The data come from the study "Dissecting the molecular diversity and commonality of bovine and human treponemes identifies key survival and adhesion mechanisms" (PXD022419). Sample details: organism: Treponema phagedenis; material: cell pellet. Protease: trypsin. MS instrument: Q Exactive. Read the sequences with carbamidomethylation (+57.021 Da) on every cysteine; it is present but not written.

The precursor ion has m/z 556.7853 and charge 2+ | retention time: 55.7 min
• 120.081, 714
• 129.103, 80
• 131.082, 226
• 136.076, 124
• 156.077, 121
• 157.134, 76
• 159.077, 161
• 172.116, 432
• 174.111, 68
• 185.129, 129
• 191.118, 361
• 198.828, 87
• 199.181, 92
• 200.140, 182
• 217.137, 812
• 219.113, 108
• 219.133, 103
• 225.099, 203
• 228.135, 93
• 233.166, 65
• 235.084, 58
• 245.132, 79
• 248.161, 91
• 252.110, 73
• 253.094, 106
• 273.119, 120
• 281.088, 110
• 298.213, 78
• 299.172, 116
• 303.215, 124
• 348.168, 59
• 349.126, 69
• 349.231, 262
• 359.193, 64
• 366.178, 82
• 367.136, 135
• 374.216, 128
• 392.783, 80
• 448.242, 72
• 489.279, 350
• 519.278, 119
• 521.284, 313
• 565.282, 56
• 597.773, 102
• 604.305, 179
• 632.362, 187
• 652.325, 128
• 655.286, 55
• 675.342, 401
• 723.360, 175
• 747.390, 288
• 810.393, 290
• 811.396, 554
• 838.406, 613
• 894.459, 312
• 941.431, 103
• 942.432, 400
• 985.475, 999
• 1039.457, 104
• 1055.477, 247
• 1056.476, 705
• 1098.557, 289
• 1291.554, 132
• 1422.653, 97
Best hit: AFFDLAAETK
Estimated probability: 99%
Elemental formula: C52H77N11O16; Precursor mass error: +1.0 ppm; Bonds covered: 6 of 9
Explained peaks: 120.08 (imm F), 129.10 (y1-H2O), 191.12 (a2), 219.11 (b2), 248.16 (y2), 348.17 (b3-H2O), 359.19 (y3-H2O), 366.18 (b3), 448.24 (y4), 519.28 (y5), 632.36 (y6), 747.39 (y7), 894.46 (y8)
Looks chimeric with: SANIALIFYADGEKR, charge 3, m/z 556.63; its peaks: 159.08 (b2), 273.12 (b3), 303.22 (y2), 489.28 (y4), 604.31 (y5), 675.34 (y6), 838.41 (y7), 985.48 (y8), 1098.56 (y9)